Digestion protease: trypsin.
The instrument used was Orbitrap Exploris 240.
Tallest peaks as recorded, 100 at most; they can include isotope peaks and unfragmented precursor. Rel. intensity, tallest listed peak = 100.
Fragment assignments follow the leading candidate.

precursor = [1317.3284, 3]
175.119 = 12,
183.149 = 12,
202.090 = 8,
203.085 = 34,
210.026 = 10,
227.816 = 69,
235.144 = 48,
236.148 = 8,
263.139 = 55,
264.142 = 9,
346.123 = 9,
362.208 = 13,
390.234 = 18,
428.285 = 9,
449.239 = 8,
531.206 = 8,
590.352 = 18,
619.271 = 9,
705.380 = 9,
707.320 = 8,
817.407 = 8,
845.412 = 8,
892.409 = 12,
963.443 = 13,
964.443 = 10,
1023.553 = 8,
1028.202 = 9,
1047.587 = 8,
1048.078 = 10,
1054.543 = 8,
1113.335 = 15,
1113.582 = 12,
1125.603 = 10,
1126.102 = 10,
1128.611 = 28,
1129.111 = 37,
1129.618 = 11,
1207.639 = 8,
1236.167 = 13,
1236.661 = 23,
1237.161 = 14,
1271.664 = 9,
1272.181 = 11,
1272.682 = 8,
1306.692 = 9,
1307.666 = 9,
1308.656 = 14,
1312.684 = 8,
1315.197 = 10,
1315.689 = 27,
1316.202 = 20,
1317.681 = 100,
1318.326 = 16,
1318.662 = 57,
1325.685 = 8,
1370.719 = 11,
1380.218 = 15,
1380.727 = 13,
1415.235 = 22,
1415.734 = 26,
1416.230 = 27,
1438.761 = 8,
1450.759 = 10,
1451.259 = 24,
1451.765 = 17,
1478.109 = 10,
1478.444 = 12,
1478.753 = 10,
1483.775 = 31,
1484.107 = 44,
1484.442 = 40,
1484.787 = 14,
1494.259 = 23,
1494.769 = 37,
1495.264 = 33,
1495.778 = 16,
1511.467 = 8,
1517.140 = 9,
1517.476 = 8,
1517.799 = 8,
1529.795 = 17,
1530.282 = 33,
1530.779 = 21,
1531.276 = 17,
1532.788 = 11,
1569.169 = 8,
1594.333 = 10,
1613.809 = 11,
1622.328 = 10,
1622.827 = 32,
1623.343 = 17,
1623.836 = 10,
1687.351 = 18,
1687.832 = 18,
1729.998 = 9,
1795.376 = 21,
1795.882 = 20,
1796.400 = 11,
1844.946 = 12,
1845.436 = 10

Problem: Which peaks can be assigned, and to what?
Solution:
- 390.23: y4
- 590.35: y6 +SI
- 705.38: y7 +D
- 1730.00: y16
- 1023.55: y19^2+ +SND
- 1128.61: y21^2+ +PL
- 1207.64: y23^2+ +SA
- 1236.17: y24^2+ +G
- 1271.66: y25^2+ +A
- 1315.20: y26^2+ +S
- 1415.24: y28^2+ +AE
- 1450.76: y29^2+ +A
- 1494.26: y30^2+ +S
- 1529.80: y31^2+ +A
- 1622.33: y33^2+ +GQ
- 263.14: b2 +YV
- 362.21: b3 +V
- 449.24: b4 +S
- 707.32: b6 +EE
- 892.41: b8 +GQ
- 963.44: b9 +A
- 1844.95: b36^2+
- 1306.69: y26-NH3^2+
- 1370.72: y27-H2O^2+
- 1613.81: y33-NH3^2+
- 235.14: a2
- 346.12: int. SEE
- 428.29: int. SIKV
- 236.15: a2 13C
- 264.14: b2 13C
- 964.44: b9 13C
- 1129.11: y21^2+ 13C
- 1129.62: y21^2+ 13C2
- 1236.66: y24^2+ 13C
- 1237.16: y24^2+ 13C2
- 1315.69: y26^2+ 13C
- 1316.20: y26^2+ 13C2
- 1415.73: y28^2+ 13C
- 1416.23: y28^2+ 13C2
- 1451.26: y29^2+ 13C
- 1451.77: y29^2+ 13C2
- 1494.77: y30^2+ 13C
- 1495.26: y30^2+ 13C2
- 1495.78: y30^2+ 13C3
- 1622.83: y33^2+ 13C
- 1845.44: b36^2+ 13C

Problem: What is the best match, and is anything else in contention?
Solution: YVVSEEGQASAAESAGSAPLSNDLRSQINTVLDSIKVSG
P(correct): 0.99

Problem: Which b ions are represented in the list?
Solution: b2, b3, b4, b6, b8, b9 and b36.

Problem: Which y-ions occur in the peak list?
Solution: y4, y6, y7, y16, y19, y21, y23, y24, y25, y26, y28, y29, y30, y31 and y33.